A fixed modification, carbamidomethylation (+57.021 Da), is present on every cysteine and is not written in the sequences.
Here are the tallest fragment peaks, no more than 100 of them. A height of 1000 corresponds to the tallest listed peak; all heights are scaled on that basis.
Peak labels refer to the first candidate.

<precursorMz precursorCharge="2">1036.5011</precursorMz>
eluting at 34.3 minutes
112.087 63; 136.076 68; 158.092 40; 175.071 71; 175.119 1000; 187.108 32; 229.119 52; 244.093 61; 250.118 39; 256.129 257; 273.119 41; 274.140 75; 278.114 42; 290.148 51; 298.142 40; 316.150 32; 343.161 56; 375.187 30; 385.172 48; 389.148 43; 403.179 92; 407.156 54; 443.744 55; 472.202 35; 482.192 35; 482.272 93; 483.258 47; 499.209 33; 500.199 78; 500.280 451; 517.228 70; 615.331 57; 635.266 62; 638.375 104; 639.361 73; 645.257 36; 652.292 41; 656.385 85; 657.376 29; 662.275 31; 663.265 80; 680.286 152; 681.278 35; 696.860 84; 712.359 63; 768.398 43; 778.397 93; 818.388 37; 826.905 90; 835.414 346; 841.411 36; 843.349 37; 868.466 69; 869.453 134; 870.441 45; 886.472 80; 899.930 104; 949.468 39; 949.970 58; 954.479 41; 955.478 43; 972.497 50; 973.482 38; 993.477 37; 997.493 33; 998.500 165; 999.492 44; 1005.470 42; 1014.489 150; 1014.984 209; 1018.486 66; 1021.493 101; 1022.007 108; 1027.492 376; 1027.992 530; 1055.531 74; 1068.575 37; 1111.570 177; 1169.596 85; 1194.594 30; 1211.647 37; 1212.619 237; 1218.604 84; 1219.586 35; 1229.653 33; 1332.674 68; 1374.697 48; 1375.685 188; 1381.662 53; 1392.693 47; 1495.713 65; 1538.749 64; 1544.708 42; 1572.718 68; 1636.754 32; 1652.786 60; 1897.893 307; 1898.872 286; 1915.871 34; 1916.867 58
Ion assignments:
immonium R-NH3	112.087
immonium Y	136.076
y1-NH3	158.092
b2	175.071
y1	175.119
internal SV	187.108
internal VE	229.119
internal EN	244.093
internal NY-CO	250.118
b3-H2O	256.129
y2-NH3	273.119
b3	274.140
internal NY	278.114
y2	290.148
internal SVE-H2O	298.142
internal SVE	316.150
internal VEN	343.161
a4	375.187
b4-H2O	385.172
internal ENY-H2O	389.148
b4	403.179
internal ENY	407.156
y4-H2O	482.272
y4-NH3	483.258
b5-H2O	499.209
b5-NH3	500.199
y4	500.280
b5	517.228
y10^2	615.331
y5-H2O	638.375
y5-NH3	639.361
a6	652.292
y5	656.385
b6-H2O	662.275
b6-NH3	663.265
b6	680.286
y11^2	696.860
y6-NH3	768.398
y12^2	778.397
y13-NH3^2	826.905
y13^2	835.414
b7	843.349
y7-H2O	868.466
y7-NH3	869.453
y7	886.472
y14^2	899.930
y15^2	949.468
y15^2 isotope	949.970
y8-H2O	997.493
y8-NH3	998.500
precursor-H2O^2	1027.492
precursor-NH3^2	1027.992
y9-NH3	1111.570
y10-H2O	1211.647
y10-NH3	1212.619
y10	1229.653
y11-H2O	1374.697
y11-NH3	1375.685
y11	1392.693
y12-NH3	1538.749
b13	1572.718
y13-NH3	1652.786
b16	1897.893
Likeliest peptide: SSVENYYTLETERPLDR - high, 99%
Calculated monoisotopic mass: 2070.9858 Da
Intensity explained: 75%
Backbone bonds with an ion: 11 of 16
Observed mass: 2070.988 Da

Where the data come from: Recorded for this sample: run type: standard. Fragmentation was carried out by HCD. Sample: chemically synthesised peptides.